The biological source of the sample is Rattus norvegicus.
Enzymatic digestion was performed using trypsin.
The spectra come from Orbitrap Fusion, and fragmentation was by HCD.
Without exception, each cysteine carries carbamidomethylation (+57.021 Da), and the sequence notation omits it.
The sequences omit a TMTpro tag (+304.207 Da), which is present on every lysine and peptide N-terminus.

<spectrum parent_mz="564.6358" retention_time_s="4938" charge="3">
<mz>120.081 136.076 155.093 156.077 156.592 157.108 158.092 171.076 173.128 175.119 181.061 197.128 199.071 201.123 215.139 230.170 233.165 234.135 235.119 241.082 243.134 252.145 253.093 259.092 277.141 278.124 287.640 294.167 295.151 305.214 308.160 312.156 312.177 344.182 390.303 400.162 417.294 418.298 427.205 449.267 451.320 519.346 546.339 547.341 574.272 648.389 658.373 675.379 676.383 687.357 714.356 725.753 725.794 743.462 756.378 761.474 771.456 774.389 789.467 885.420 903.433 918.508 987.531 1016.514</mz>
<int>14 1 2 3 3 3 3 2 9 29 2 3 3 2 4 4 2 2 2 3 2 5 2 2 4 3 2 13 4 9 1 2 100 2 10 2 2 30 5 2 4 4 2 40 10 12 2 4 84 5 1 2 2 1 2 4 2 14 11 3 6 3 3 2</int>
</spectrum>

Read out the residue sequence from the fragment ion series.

Given a precursor m/z of 564.6358 and a charge of 3+, the neutral mass equals 1690.886 Da.

Starting from water plus a proton (19.018), the y series reads from the C-terminus:
y1 175.119: +156.101 = R
y2 312.177: +137.058 = H
y3 427.205: +115.028 = D
y4 574.272: +147.067 = F
y5 687.357: +113.085 = L/I
y6 774.389: +87.032 = S
y7 903.433: +129.044 = E
y8 1016.514: +113.081 = L/I
Step from the last y ion to MH+: 675.38 = unidentified residues

b series (read from the N-terminus; start 1.007, a proton):
b1 418.298: +417.291 = L/I with the terminal +304.21
b2 547.341: +129.043 = E
b3 676.383: +129.042 = E
b4 789.467: +113.084 = L/I
b5 918.508: +129.041 = E

For the matched peptide, LEEIESLFDHR, the calculated mass is 1690.885 Da. Telling L from I takes more than these masses.

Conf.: 0.99
Peak annotations:
* 175.119 = y1
* 312.177 = y2
* 156.592 = y2(2+)
* 427.205 = y3
* 574.272 = y4
* 287.640 = y4(2+)
* 687.357 = y5
* 344.182 = y5(2+)
* 774.389 = y6
* 903.433 = y7
* 1016.514 = y8
* 418.298 = b1
* 547.341 = b2
* 676.383 = b3
* 789.467 = b4
* 918.508 = b5
* 157.108 = y1-H2O
* 158.092 = y1-NH3
* 294.167 = y2-H2O
* 295.151 = y2-NH3
* 756.378 = y6-H2O
* 885.420 = y7-H2O
* 658.373 = b3-H2O
* 771.456 = b4-H2O
* 987.531 = b6-H2O
* 390.303 = a1
* 519.346 = a2
* 648.389 = a3
* 761.474 = a4
* 173.128 = int. SL-CO
* 201.123 = int. SL
* 215.139 = int. EI-CO
* 241.082 = int. EE-H2O
* 243.134 = int. EI
* 253.093 = int. DH
* 259.092 = int. EE
* 400.162 = int. FDH
* 120.081 = F immonium
* 305.214 = cleaved tag